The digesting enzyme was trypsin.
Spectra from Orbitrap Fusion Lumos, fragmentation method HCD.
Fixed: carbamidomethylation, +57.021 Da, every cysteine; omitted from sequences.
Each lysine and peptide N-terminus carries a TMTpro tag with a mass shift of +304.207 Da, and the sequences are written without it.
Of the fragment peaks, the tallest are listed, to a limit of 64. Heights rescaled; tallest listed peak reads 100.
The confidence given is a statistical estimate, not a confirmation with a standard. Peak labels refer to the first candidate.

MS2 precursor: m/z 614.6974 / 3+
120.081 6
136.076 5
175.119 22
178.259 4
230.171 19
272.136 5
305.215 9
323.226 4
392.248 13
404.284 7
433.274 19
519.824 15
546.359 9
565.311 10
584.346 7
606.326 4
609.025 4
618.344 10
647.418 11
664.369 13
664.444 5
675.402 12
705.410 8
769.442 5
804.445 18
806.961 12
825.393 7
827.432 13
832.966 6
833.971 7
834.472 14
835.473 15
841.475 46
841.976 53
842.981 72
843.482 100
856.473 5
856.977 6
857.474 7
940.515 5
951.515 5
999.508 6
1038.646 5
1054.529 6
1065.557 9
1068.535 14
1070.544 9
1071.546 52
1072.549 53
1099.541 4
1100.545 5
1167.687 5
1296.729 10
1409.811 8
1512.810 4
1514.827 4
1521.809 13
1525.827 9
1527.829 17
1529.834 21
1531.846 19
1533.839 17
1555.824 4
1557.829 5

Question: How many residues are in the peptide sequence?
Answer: Number of residues: 10.

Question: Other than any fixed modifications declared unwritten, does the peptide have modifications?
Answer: No, nothing to report.

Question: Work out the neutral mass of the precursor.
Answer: 1841.070 Da, which is the difference m/z − 1.00728 multiplied by 3.

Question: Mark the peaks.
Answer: y1 (175.119); y3 (664.444); y6 (1038.646); y6^2 (519.824); y7 (1167.687); y7^2 (584.346); y8 (1296.729); y9 (1409.811); y9^2 (705.410); b1 (433.274); b2 (546.359); b3 (675.402); b4 (804.445); b5 (951.515); b6 (1065.557); y3-NH3 (647.418); parent-NH3^3 (609.025); F immonium (120.081); intact tag (305.215)

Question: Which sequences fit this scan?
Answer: QIEEFNIGKR, 0.99
Another precursor seems to contribute: VMEYINR [z=2] - y4 (565.311); b3 (664.369); y6 (825.393); b4 (827.432); b5 (940.515)